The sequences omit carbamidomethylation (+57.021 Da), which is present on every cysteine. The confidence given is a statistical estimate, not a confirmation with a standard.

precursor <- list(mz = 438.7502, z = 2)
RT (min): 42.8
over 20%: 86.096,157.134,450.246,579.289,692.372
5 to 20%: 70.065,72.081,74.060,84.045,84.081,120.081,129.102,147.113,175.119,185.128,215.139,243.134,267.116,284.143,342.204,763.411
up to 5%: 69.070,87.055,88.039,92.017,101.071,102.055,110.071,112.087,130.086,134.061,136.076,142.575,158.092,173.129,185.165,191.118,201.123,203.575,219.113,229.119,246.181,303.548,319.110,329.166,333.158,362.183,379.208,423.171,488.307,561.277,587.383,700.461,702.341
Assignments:
y1	175.119
y3	379.208
y4	450.246
y5	579.289
y6	692.372
y7	763.411
b2	185.128
y1-NH3	158.092
y3-NH3	362.183
y5-H2O	561.277
a2	157.134
int. IE-CO	215.139
int. IE	243.134
imm(E-H2O)	84.045
imm(L/I)	86.096
imm(E)	102.055
imm(R-NH3)	112.087
imm(F)	120.081
Potential peptides:
- LAIEAGFR: secure, 99%
PTMs: none; Elemental formula: C40H65N11O11; Theoretical neutral mass: 875.4865 Da; Precursor error: -0.7 ppm; Neutral mass: 875.486 Da; Residues the ladder does not order: G6-F7

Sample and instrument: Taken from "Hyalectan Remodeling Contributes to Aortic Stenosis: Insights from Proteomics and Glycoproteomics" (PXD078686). The origin of the sample is Homo sapiens. Recorded for this sample: material: aortic valve leaflet; extract: 4 M guanidine hydrochloride extract (core matrisome), deglycosylated. For digestion, trypsin was used. MS2 spectra: HCD, acquired on Q Exactive HF.